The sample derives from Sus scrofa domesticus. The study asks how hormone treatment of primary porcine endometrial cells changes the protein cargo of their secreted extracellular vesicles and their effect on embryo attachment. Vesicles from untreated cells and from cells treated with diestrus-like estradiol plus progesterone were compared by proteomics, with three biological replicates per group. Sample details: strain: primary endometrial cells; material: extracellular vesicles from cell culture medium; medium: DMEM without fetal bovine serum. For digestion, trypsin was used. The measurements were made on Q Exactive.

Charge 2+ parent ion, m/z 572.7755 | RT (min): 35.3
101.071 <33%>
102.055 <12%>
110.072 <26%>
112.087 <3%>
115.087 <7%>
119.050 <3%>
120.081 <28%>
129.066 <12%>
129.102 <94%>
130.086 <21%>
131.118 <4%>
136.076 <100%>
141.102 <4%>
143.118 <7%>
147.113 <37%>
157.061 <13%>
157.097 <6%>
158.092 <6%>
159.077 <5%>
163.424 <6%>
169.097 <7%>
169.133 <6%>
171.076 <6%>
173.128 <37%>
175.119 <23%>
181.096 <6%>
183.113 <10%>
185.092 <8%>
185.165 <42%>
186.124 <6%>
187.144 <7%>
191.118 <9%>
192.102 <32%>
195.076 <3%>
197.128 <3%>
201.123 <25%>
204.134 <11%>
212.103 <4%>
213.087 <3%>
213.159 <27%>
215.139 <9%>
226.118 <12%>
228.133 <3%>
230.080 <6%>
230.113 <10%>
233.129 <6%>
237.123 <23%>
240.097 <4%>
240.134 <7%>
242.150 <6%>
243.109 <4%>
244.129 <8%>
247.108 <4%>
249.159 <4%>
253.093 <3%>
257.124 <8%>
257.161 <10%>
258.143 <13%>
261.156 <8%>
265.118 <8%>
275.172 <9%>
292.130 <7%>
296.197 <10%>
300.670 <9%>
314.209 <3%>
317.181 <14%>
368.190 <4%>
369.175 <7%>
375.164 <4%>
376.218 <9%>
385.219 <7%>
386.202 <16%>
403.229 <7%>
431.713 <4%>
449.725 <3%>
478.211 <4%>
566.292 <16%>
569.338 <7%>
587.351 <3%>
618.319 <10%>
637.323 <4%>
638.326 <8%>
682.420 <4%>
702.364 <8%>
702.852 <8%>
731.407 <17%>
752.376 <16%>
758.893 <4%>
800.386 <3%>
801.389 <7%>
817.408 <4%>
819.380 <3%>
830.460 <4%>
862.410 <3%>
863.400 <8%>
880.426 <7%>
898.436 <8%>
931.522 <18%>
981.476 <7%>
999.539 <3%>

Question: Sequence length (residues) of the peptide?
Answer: It contains 8 residues.

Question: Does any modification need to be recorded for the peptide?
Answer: Modifications to report: none.

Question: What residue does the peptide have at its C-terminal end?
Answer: Residue: lysine (K).

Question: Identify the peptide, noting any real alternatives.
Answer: YTQWYQQK
Posterior probability: 99%
Close rivals: n/a

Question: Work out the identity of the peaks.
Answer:
101.071: imm. Q
129.102: y1-18
130.086: y1-17
136.076: imm. Y
147.113: y1
237.123: a2
247.108: b2-18
257.161: y2-18
258.143: y2-17
265.118: b2
275.172: y2
375.164: b3-18
385.219: y3-18
386.202: y3-17
403.229: y3
478.211: int. QWY
566.292: y4
752.376: y5
863.400: y6-17
880.426: y6
981.476: y7